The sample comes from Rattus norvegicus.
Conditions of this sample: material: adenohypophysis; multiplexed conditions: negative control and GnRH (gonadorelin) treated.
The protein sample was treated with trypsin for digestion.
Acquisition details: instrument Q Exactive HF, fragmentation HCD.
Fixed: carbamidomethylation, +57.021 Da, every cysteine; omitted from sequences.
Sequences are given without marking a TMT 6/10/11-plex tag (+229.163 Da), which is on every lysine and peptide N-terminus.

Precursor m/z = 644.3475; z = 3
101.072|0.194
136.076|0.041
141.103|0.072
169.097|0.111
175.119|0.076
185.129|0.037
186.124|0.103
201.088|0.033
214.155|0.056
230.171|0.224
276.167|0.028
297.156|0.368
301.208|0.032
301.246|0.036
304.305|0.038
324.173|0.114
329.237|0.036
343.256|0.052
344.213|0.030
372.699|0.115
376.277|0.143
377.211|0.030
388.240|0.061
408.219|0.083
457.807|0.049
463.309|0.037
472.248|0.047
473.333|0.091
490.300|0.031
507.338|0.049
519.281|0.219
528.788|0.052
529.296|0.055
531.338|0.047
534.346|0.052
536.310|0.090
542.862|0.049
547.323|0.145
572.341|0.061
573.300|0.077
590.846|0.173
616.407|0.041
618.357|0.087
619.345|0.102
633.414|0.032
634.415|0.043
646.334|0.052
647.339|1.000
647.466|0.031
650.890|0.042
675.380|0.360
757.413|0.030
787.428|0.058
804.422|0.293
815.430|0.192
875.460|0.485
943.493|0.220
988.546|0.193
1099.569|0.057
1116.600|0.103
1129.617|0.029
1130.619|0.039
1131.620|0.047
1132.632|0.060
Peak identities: 101.072: Q immonium, 141.103: int(PA-CO), 169.097: int(PA), 175.119: y1, 185.129: int(IA), 201.088: int(AE), 230.171: tag ion, 276.167: y2, 297.156: int(QPA), 301.208: b1, 388.240: b2, 490.300: y4, 519.281: b3, 547.323: y5, 618.357: y6, 619.345: a4, 647.339: b4, 675.380: y7, 804.422: y8, 815.430: b6, 875.460: y9, 943.493: b7, 988.546: y10, 1099.569: y11-NH3, 1116.600: y11
Match: ASMQPAQIAEGAGITTR [99%]
Modifications: only the fixed ones; Elemental formula: C78[13C]4H140N23[15N]O27S; Calculated monoisotopic mass: 1930.0145 Da; Error: +3.2 ppm; Protein: Nuclear mitotic apparatus protein 1 (Numa1, F1LW91); Taxon: Rattus norvegicus; Order not fixed by the main ion series: P5-A6, I14-T15